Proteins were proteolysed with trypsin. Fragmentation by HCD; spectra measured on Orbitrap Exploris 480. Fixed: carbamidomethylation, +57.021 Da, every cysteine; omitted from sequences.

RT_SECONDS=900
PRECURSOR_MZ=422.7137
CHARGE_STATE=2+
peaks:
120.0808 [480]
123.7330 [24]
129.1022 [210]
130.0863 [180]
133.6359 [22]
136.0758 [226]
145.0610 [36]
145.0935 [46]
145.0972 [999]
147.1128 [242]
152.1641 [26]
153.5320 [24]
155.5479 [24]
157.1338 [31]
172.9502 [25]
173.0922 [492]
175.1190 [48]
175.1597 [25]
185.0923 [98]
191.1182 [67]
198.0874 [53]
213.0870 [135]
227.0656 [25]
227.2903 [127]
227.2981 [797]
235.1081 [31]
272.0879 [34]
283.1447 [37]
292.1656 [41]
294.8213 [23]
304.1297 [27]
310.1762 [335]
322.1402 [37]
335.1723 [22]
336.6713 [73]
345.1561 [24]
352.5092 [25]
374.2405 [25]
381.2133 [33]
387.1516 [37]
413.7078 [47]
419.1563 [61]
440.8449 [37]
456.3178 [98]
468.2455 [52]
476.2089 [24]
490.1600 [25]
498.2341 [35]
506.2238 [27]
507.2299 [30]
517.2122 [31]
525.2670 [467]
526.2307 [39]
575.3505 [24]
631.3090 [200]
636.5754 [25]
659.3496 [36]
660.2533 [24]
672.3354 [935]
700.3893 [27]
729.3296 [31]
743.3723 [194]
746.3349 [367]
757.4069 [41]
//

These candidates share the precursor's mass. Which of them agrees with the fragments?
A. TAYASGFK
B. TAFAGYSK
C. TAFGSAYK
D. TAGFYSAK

Pick C, TAFGSAYK. The b and y ion matches total 5 for A, 6 for B, 9 for C and 6 for D.

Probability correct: 99%
Peak identities:
mz,ion
147.1128,y1 +K
310.1762,y2 +Y
381.2133,y3 +A
468.2455,y4 +S
525.2670,y5 +G
672.3354,y6 +F
336.6713,y6++
743.3723,y7 +A
173.0922,b2 +TA
129.1022,y1-H2O
130.0863,y1-NH3
145.0972,a2
292.1656,a3
413.7078,precursor-H2O++
145.0610,int(GS)
235.1081,int(AY)
304.1297,int(SAY-H2O)
322.1402,int(SAY)
120.0808,immonium F
136.0758,immonium Y